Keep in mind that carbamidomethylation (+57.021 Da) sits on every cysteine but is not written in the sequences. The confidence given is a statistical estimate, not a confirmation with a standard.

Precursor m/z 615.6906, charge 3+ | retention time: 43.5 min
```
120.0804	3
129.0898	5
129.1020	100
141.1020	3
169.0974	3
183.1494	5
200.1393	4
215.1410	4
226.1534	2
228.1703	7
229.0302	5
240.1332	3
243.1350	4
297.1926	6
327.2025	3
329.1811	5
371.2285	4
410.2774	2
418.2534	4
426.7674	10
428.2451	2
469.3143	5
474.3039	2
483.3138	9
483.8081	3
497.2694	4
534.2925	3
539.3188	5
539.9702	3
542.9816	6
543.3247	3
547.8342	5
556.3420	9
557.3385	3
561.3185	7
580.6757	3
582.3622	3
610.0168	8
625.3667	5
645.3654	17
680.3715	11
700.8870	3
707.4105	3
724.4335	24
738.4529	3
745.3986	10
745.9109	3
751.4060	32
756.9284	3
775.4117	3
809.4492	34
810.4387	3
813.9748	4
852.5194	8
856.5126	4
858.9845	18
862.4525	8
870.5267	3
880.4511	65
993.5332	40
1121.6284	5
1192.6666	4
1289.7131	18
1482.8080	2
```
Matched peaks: F immonium 120.0804, internal PA-CO 141.1020, internal PA 169.0974, internal KA 200.1393, b2 228.1703, internal IE 243.1350, internal PAK 297.1926, b6^2 327.2025, internal KAE 329.1811, internal KIE 371.2285, b4-NH3 410.2774, b8-NH3^2 418.2534, b8^2 426.7674, b9-H2O^2 474.3039, b9^2 483.3138, y9^2 497.2694, b5-NH3 539.3188, y15^3 539.9702, b10^2 547.8342, b5 556.3420, y10^2 561.3185, p-NH3^3 610.0168, y12^2 645.3654, y6 680.3715, b7-NH3 707.4105, b7 724.4335, y14^2 745.3986, y7 751.4060, y15^2 809.4492, b15^2 813.9748, y16^2 858.9845, y8 880.4511, y9 993.5332, y10 1121.6284, y11 1192.6666, y12 1289.7131
Peptide matches:
- KVKAEPAKIEAFRASLS [99%]
PTMs: none; Molecular formula: C83H141N23O24; Share of listed intensity explained: 66%; Bond coverage: 11 of 16; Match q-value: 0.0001; From protein: Phosphoglycerate kinase 1 (PGK1, P00558); Organism: Homo sapiens; Measured neutral mass: 1844.050 Da

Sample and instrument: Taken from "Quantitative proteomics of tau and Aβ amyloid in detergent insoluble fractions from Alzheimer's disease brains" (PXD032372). The sample was prepared from Homo sapiens. Sample details: material: frontal cortex; clinical group: Alzheimer's disease. The protein sample was treated with Lys-N for digestion. Instrument: Orbitrap Eclipse (fragmentation by HCD).